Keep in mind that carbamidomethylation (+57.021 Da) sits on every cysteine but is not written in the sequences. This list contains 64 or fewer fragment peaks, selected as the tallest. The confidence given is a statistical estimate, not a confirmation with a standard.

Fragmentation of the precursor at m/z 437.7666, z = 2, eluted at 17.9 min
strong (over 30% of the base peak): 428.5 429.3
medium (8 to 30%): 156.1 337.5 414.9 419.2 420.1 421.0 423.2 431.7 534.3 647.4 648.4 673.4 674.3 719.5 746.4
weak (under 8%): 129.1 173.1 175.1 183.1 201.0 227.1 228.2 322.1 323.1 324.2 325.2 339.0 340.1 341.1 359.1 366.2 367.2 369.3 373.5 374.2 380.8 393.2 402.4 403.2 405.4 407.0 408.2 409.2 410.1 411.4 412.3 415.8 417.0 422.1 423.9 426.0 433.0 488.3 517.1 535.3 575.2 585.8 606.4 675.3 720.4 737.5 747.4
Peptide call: KVIGHLAH, 99%
Mods: none
Chemical formula: C40H67N13O9
Mass error: +0.2 ppm
Share of listed intensity explained: 36%
Bond coverage: 5 of 7
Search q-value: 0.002
Protein: ATP synthase gamma chain (atpG, P0ABA8)
Protein's organism: Escherichia coli
Precursor neutral mass: 873.519 Da
Residues whose order the peaks leave open: G4-L6
Peak identities:
y1 156.1
y2 227.1
b2 228.2
precursor-H2O^2 429.3
y5 534.3
y6 647.4
b7 719.5
b7 isotope 720.4
y7 746.4
y7 isotope 747.4

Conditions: The sample under study is from Escherichia coli. Proteolysis was carried out with trypsin. Fragmentation was carried out by CID. Fragment m/z values are accurate only to about 0.5.